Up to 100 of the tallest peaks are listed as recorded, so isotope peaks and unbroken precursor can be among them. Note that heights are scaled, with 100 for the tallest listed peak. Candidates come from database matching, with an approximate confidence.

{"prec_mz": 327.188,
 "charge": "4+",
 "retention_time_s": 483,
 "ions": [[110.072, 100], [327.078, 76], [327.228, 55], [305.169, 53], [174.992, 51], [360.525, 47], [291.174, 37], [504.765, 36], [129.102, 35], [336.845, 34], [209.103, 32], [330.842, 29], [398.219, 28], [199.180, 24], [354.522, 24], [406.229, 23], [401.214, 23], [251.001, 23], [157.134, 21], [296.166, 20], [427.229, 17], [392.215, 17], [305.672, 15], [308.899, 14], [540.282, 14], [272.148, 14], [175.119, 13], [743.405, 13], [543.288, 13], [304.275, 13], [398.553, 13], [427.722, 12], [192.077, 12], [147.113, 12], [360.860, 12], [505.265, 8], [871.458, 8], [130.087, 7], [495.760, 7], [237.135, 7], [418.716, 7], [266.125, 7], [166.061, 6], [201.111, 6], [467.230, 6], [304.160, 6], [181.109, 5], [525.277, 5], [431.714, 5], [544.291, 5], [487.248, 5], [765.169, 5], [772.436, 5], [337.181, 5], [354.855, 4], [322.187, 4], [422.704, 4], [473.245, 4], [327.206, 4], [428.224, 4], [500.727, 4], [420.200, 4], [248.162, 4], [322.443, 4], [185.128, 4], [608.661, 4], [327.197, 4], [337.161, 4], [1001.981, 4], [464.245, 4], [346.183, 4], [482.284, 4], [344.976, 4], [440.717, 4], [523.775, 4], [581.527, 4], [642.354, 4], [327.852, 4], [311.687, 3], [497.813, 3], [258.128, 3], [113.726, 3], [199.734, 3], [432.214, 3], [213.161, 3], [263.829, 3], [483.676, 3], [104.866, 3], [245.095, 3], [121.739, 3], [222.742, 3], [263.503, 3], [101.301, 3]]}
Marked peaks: 110.072: immonium H, 360.525: y10+++, 504.765: y9++, 129.102: y1-H2O, 336.845: y9+++, 209.103: int. AH, 398.219: y11+++, 199.180: a2, 406.229: y4, 157.134: int. LA-CO, 427.229: y8-H2O++, 540.282: y10++, 272.148: y5++, 743.405: y7, 543.288: y5, 398.553: y11+++ iso1, 427.722: y8-NH3++, 147.113: y1, 360.860: y10+++ iso1, 505.265: y9++ iso1, 871.458: y8, 130.087: y1-NH3, 495.760: y9-H2O++, 237.135: int. VH, 266.125: int. HQ, 181.109: int. AH-CO, 525.277: y5-H2O, 544.291: y5 iso1, 337.181: y9+++ iso1, 322.187: int. LAH, 428.224: y8-NH3++ iso1, 248.162: y2, 185.128: int. LA, 337.161: int. AHQ, 642.354: y6
ID: LLAHQTVHTGTK, high, 99%
Elemental formula: C57H96N18O17; Theoretical neutral mass: 1304.7201 Da; Backbone bonds with an ion: 10 of 11; From protein: Zinc finger protein 707 (ZNF707, Q96C28); Residues: 191-202; Observed mass: 1304.723 Da; Residues whose order the peaks leave open: T9-G10

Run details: Sample species: Homo sapiens. Deep site-specific mapping of SUMO2/3 acceptor lysines in human U2OS cells using a lysine-deficient (K0) SUMO enrichment strategy, with analysis of co-modification by phosphorylation and other PTMs. Replicate preparations in several series were analysed both unfractionated and as peptide fractions. Experimental condition: strain: U2OS; material: cells; method: Q Exactive HF; fraction: F5. Proteins were proteolysed with trypsin. Fragment ions were generated by HCD.